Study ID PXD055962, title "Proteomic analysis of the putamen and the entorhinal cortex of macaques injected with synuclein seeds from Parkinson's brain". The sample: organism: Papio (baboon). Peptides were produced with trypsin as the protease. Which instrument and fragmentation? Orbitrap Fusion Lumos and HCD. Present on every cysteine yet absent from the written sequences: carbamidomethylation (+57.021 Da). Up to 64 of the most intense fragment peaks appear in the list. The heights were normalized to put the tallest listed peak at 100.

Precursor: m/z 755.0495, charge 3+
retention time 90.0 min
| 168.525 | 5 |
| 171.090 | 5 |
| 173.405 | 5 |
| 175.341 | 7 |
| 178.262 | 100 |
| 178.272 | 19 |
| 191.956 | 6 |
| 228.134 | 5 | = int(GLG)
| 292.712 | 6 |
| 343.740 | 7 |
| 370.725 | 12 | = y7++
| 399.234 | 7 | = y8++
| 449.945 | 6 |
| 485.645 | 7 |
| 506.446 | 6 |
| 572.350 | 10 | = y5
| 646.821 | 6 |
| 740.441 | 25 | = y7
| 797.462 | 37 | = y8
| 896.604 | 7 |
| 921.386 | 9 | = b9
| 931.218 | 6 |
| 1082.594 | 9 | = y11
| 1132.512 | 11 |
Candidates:
  LGADSQFSDFLDGLGPAQLVGR: 60%